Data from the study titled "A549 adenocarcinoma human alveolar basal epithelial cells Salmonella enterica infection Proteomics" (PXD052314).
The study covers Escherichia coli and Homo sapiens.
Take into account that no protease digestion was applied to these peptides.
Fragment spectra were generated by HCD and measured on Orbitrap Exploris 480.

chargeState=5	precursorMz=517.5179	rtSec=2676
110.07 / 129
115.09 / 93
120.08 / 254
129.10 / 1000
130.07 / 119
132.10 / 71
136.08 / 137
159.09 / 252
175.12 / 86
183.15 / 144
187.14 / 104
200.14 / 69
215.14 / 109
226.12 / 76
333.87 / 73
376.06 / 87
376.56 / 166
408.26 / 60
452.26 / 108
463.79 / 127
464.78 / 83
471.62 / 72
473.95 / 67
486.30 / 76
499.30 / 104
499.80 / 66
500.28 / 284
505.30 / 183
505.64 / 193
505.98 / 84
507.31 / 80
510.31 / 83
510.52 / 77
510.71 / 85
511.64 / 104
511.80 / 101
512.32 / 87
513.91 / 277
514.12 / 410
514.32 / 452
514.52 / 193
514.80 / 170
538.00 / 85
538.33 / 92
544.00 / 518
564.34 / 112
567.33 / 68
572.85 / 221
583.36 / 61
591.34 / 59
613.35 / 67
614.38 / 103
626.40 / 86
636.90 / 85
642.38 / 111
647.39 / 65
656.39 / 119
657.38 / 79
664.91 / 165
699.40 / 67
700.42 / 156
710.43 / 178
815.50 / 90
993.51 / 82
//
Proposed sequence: EIRVKTNLPIFKLKESTVRRR
Match confidence: 0.90
Chemical formula: C115H203N37O30 | Calculated mass: 2582.5497 Da | Intensity explained: 36% | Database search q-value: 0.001 | Protein match: Sorting nexin-3 (SNX3, O60493) | Species: Homo sapiens | Order not shown by the fragments: E1-K5, T6-L8, P9-I10, L13-K14, E15-R20
Peak identities: {"y13^3+": 544.00, "prec-NH3^5+ iso1": 514.32, "prec-NH3^5+": 514.12, "prec-H2O^5+": 513.91, "imm F": 120.08, "y9^2+": 572.85, "y11^2+": 710.43, "b11^2+": 656.39, "y9-NH3^2+": 564.34, "a2": 215.14, "y7^2+": 452.26, "y13^2+": 815.50, "y1": 175.12, "b5": 626.40, "y10^2+": 636.90, "y8-H2O^2+": 507.31, "y11^3+": 473.95, "b11-H2O^2+": 647.39}